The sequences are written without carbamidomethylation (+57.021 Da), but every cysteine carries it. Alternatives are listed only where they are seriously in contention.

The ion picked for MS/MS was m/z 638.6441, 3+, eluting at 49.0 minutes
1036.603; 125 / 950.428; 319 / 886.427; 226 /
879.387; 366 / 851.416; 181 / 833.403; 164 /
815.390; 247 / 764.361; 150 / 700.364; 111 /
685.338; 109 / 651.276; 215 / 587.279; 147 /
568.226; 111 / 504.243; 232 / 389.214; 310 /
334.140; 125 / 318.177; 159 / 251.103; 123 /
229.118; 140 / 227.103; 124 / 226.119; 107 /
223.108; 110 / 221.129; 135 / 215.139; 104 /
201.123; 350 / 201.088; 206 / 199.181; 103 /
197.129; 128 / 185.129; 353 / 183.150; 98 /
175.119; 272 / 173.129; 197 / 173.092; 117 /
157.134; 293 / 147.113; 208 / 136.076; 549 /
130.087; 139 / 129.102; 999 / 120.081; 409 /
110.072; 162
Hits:
1. LAVTSYTDIADLM[+15.9949]DAGNK (confidence 99%)
Bonds covered: 10 of 17 | Observed mass: 1912.910 Da
Identified fragments:
129.10 y1-H2O+
136.08 imm. Y
879.39 y8+
185.13 b2+
201.12 int. VT
950.43 y9+
389.21 y4+
157.13 a2+
815.39 y8-CH4SO+
504.24 y5+
886.43 y9-CH4SO+
651.28 y6+
147.11 y1+
173.13 int. VT-CO
851.42 b8+
833.40 b8-H2O+
318.18 y3+
764.36 y7+
587.28 y6-CH4SO+
229.12 int. DI
130.09 y1-NH3+
251.10 int. SY
700.36 y7-CH4SO+
223.11 int. SY-CO

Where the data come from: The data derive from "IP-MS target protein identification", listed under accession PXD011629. Conditions of this sample: material: SDS-PAGE gel band of immunoprecipitate; treatment: immunoprecipitation with monoclonal antibody; extract: antibody pull-down, in-gel digest. Digestion enzyme: trypsin. Tandem mass spectra were obtained by HCD.